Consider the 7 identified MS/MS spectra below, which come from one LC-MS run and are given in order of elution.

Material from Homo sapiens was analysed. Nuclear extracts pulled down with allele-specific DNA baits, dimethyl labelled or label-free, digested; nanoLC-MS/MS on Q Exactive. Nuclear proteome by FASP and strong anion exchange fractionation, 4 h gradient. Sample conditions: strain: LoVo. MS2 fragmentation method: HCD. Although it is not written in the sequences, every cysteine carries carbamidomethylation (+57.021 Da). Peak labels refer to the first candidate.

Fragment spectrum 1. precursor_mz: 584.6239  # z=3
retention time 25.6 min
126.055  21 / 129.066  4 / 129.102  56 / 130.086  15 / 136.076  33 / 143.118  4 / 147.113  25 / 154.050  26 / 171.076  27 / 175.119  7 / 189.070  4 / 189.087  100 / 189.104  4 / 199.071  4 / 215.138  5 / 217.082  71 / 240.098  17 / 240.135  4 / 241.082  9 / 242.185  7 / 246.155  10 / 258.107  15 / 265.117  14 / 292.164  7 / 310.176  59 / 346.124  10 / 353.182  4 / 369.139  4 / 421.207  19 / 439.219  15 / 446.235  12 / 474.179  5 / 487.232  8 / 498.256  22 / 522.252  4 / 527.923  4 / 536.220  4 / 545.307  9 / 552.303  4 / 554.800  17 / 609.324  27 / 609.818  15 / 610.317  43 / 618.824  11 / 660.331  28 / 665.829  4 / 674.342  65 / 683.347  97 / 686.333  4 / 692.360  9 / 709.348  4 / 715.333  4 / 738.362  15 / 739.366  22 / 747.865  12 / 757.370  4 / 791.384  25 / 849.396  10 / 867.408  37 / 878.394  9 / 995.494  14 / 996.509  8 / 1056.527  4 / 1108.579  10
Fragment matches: 147.113 is y(1) | 310.176 is y(2) | 439.219 is y(3) | 552.303 is y(4) | 609.324 is y(5) | 738.362 is y(6) | 867.408 is y(7) | 995.494 is y(8) | 498.256 is y(8)^2+ | 1108.579 is y(9) | 554.800 is y(9)^2+ | 618.824 is y(10)^2+ | 683.347 is y(11)^2+ | 747.865 is y(12)^2+ | 791.384 is y(13)^2+ | 527.923 is y(13)^3+ | 757.370 is b(6) | 129.102 is y(1)-18 | 130.086 is y(1)-17 | 292.164 is y(2)-18 | 421.207 is y(3)-18 | 849.396 is y(7)-18 | 609.818 is y(10)-18^2+ | 610.317 is y(10)-17^2+ | 674.342 is y(11)-18^2+ | 240.135 is b(2)-18 | 739.366 is b(6)-18 | 996.509 is b(8)-18 | 143.118 is a(1) | 189.087 is int(SE-28) | 199.071 is int(SE-18) | 217.082 is int(SE) | 240.098 is int(EQ-18) | 242.185 is int(LK) | 258.107 is int(EQ) | 346.124 is int(SEE) | 474.179 is int(SEEQ) | 136.076 is imm. Y
Sequence: [Acetyl]-KSEEQLKEEGIEYK (0.90)

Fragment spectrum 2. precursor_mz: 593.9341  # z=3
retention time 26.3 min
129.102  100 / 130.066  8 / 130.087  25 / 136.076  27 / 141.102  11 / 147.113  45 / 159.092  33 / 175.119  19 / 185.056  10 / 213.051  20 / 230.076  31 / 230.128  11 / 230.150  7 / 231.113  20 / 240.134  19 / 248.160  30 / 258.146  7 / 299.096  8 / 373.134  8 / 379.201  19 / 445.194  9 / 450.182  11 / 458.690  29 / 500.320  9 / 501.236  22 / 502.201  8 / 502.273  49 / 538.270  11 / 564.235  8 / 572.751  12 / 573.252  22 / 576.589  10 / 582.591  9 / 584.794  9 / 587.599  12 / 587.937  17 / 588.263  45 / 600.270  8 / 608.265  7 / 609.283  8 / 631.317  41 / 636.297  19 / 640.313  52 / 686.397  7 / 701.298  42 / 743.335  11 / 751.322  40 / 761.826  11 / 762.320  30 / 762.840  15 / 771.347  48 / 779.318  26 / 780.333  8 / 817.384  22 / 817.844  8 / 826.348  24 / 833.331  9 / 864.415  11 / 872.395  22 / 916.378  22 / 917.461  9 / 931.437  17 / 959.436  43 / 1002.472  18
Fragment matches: 147.113 is y(1) | 248.160 is y(2) | 379.201 is y(3) | 636.297 is y(6) | 751.322 is y(7) | 864.415 is y(8) | 761.826 is y(13)^2+ | 826.348 is y(14)^2+ | 258.146 is b(2) | 501.236 is b(4) | 779.318 is b(6) | 916.378 is b(7) | 458.690 is b(7)^2+ | 572.751 is b(9)^2+ | 608.265 is b(10)^2+ | 701.298 is b(12)^2+ | 129.102 is y(1)-18 | 130.087 is y(1)-17 | 817.844 is y(14)-17^2+ | 240.134 is b(2)-18 | 450.182 is b(7)-17^2+ | 564.235 is b(9)-17^2+ | 230.150 is a(2) | 587.937 is parent-18^3+ | 588.263 is parent-17^3+ | 373.134 is int(EDQ) | 136.076 is imm. Y
Sequence: KEDQYDHLDAADMTK (0.99)

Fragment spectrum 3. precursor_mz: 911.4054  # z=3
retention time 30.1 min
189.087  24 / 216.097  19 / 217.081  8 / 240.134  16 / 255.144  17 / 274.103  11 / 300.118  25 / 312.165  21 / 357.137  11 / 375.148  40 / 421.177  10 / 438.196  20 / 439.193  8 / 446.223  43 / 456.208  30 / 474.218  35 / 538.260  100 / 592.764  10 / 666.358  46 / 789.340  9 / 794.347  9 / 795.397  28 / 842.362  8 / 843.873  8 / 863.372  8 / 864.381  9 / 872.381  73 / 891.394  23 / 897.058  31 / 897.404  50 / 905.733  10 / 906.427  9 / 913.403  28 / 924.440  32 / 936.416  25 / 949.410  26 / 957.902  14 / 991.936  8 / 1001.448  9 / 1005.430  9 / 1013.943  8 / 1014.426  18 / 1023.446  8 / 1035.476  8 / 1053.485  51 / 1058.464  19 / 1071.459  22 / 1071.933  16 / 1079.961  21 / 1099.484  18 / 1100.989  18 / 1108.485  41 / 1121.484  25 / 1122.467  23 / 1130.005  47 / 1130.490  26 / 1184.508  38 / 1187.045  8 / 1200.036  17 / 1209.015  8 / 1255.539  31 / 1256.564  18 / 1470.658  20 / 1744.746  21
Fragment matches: 255.144 is y(2) | 312.165 is y(3) | 538.260 is y(5) | 666.358 is y(6) | 795.397 is y(7) | 924.440 is y(8) | 1053.485 is y(9) | 1184.508 is y(10) | 592.764 is y(10)^2+ | 1255.539 is y(11) | 1470.658 is y(13) | 843.873 is y(15)^2+ | 872.381 is y(16)^2+ | 1130.005 is y(20)^2+ | 189.087 is b(2) | 375.148 is b(4) | 474.218 is b(5) | 906.427 is y(8)-18 | 1035.476 is y(9)-18 | 863.372 is y(16)-18^2+ | 949.410 is y(17)-17^2+ | 1013.943 is y(18)-17^2+ | 1121.484 is y(20)-17^2+ | 300.118 is b(3)-18 | 357.137 is b(4)-18 | 456.208 is b(5)-18 | 1130.490 is b(11)-17 | 446.223 is a(5) | 905.733 is parent-17^3+ | 216.097 is int(TN) | 217.081 is int(SE) | 274.103 is int(SEG)
Sequence: TSEGVTNEK[Carbamyl]GTDSQAMEEEKPEGHV (0.99)

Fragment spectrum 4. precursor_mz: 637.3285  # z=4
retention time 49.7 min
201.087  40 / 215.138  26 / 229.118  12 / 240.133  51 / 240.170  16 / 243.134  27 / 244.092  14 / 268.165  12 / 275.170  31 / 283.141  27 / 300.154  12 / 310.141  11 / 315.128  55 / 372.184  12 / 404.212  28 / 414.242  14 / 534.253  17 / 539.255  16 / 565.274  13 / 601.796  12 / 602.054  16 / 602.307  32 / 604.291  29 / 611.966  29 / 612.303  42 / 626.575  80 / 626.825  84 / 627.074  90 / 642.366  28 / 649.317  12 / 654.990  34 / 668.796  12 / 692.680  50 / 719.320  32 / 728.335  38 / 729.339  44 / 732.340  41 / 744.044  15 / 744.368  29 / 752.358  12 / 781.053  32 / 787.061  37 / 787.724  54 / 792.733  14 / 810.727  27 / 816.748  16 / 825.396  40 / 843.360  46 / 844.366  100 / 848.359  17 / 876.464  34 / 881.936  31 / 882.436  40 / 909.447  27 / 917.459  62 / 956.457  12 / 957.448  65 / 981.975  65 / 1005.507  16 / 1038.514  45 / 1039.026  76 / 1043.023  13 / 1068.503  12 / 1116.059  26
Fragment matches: 275.170 is y(2) | 404.212 is y(3) | 604.291 is y(5) | 719.320 is y(6) | 848.359 is y(7) | 539.255 is y(9)^2+ | 732.340 is y(12)^2+ | 825.396 is y(14)^2+ | 881.936 is y(15)^2+ | 917.459 is y(16)^2+ | 611.966 is y(16)^3+ | 981.975 is y(17)^2+ | 654.990 is y(17)^3+ | 1038.514 is y(18)^2+ | 692.680 is y(18)^3+ | 612.303 is y(16)^3+ 13C | 882.436 is y(15)^2+ 13C
Sequence: [Carbamyl]-VAEKLEALSVKEETKEDAEEKQ (0.98)

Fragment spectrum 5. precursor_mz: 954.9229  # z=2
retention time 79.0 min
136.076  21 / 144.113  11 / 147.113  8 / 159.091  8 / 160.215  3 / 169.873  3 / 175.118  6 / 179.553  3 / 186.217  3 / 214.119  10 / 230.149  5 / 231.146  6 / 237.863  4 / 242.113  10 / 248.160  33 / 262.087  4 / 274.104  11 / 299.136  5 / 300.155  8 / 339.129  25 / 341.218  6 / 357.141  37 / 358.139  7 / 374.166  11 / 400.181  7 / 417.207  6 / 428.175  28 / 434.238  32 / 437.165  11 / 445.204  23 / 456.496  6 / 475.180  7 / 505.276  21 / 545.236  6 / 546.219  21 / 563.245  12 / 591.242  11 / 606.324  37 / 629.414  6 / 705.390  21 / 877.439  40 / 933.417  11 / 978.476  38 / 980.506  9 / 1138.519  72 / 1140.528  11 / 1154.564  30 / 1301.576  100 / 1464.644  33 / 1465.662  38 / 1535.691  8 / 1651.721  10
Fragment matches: 147.113 is y(1) | 248.160 is y(2) | 434.238 is y(3) | 505.276 is y(4) | 606.324 is y(5) | 705.390 is y(6) | 877.439 is y(8) | 1138.519 is y(10) | 1301.576 is y(11) | 1464.644 is y(12) | 1535.691 is y(13) | 374.166 is b(3) | 445.204 is b(4) | 230.149 is y(2)-18 | 242.113 is b(2)-17 | 357.141 is b(3)-17 | 428.175 is b(4)-17 | 591.242 is b(5)-17 | 144.113 is a(1) | 231.146 is a(2) | 417.207 is a(4) | 262.087 is int(CT) | 274.104 is int(SDA) | 437.165 is int(SDAY) | 136.076 is imm. Y | 159.091 is imm. W
Sequence: [Carbamyl]-KSDAYYCTGDVTAWTK (0.99)

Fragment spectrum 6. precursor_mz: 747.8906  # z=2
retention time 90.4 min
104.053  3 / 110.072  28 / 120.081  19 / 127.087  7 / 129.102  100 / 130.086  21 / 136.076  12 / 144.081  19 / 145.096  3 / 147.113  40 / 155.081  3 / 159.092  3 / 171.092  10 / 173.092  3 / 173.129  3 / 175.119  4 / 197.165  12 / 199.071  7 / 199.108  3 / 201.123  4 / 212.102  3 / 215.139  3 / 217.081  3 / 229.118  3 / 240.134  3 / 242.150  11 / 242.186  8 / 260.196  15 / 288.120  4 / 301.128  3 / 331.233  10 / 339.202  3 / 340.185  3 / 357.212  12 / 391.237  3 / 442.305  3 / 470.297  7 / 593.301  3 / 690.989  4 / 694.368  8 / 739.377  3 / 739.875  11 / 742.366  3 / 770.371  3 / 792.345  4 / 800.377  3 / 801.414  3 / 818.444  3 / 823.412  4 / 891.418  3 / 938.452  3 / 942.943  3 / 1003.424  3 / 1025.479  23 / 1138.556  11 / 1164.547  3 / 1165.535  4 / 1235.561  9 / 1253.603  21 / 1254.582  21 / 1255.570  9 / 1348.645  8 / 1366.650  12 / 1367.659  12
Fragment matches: 147.113 is y(1) | 260.196 is y(2) | 331.233 is y(3) | 694.368 is y(6) | 823.412 is y(7) | 938.452 is y(8) | 1025.479 is y(9) | 1138.556 is y(10) | 1253.603 is y(11) | 1366.650 is y(12) | 242.186 is b(2) | 357.212 is b(3) | 470.297 is b(4) | 801.414 is b(7) | 1164.547 is b(10) | 1235.561 is b(11) | 1348.645 is b(12) | 129.102 is y(1)-18 | 130.086 is y(1)-17 | 339.202 is b(3)-18 | 340.185 is b(3)-17 | 739.377 is parent-17^2+ | 173.129 is int(IS-28) | 199.071 is int(SE-18) | 201.123 is int(IS) | 217.081 is int(SE) | 229.118 is int(LD) | 288.120 is int(SEA) | 120.081 is imm. F | 1367.659 is y(12) 13C
Sequence: KLDISDEFSEAIK (0.99)

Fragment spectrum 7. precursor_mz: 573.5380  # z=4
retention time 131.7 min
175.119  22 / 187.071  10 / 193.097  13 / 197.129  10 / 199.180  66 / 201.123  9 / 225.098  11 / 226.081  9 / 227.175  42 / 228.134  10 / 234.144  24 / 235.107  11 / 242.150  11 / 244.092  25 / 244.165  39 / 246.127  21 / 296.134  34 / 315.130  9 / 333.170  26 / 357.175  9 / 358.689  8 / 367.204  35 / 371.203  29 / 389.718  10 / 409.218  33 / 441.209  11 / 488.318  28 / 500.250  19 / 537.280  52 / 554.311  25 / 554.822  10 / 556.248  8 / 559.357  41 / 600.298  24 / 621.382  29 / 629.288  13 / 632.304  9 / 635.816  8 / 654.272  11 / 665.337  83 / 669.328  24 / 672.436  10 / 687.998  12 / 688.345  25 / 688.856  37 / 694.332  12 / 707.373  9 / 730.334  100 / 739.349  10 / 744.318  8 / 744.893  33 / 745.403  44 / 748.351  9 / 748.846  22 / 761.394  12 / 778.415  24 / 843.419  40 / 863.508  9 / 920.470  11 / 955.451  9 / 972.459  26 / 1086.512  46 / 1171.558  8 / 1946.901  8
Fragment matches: 234.144 is y(2) | 371.203 is y(3) | 500.250 is y(4) | 629.288 is y(5) | 730.334 is y(6) | 843.419 is y(7) | 972.459 is y(8) | 1086.512 is y(9) | 600.298 is y(10)^2+ | 635.816 is y(11)^2+ | 296.134 is b(3) | 409.218 is b(4) | 537.280 is b(5) | 665.337 is b(6) | 333.170 is b(6)^2+ | 778.415 is b(7) | 389.718 is b(7)^2+ | 748.351 is y(13)-18^2+ | 748.846 is y(13)-17^2+ | 761.394 is b(7)-17 | 187.071 is int(DA) | 225.098 is int(SH) | 228.134 is int(LN) | 242.150 is int(LQ) | 244.092 is int(QD) | 315.130 is int(QDA) | 357.175 is int(LQD)
Sequence: ASHLQQLQDALNELTEEHSK (0.99)